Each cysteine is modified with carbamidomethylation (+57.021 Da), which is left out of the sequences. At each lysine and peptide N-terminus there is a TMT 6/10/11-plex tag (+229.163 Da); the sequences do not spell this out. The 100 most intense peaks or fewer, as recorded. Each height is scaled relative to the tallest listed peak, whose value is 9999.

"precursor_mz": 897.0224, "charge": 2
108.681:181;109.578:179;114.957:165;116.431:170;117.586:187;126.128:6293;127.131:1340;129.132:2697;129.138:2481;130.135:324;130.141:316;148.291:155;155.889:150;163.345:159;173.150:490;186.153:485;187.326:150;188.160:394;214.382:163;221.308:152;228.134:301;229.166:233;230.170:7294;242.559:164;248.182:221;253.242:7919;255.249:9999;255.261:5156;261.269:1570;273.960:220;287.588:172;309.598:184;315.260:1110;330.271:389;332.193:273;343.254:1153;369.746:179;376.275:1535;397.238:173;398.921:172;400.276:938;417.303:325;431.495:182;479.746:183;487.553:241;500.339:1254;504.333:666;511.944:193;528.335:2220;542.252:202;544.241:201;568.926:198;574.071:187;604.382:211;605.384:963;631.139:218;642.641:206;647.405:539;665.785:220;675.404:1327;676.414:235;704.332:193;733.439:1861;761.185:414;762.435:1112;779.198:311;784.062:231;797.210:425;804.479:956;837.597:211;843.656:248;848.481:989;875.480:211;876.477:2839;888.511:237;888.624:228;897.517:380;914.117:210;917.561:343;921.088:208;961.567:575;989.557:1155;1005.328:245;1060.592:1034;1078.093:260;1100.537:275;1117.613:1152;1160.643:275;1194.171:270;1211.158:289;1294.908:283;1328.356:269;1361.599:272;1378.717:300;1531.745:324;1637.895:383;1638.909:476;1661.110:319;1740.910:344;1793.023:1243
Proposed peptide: LGQFSNLAGATQK
Probability: 0.99
Modifications: only the fixed ones
Molecular formula: C74[13C]8H135N19[15N]2O23
Bonds covered: 12 of 12
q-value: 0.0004
Source protein: 15-hydroxyprostaglandin dehydrogenase [NAD(+)] (A0A3Q2EKM4)
Organism: Cyprinodon variegatus
Neutral mass: 1792.030 Da
Fragment assignments: y1 at 376.275, y2 at 504.333, y3 at 605.384, y5 at 733.439, y6 at 804.479, y7 at 917.561, b1 at 343.254, b2 at 400.276, b3 at 528.335, b4 at 675.404, b5 at 762.435, b6 at 876.477, b7 at 989.557, b8 at 1060.592, b9 at 1117.613, a1 at 315.260, a3 at 500.339, a4 at 647.405, a6 at 848.481, a7 at 961.567, parent-NH3++ at 888.511, parent at 1793.023, intact tag at 230.170, reporter at 126.128, reporter at 127.131, reporter at 129.132, reporter at 129.138, reporter at 130.135, reporter at 130.141, b4 isotope at 676.414

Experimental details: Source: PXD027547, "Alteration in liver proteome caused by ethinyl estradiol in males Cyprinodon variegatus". The specimen is from Cyprinodon variegatus. Sample details: run type: fraction series; material: liver; sex: male; TMT mix: 5 ethinyl estradiol 100 ng/L pools and 5 solvent control (DMSO) pools; time: 7 days exposure. The protease here was trypsin. The mass spectrometer used for acquisition was LTQ Orbitrap Elite.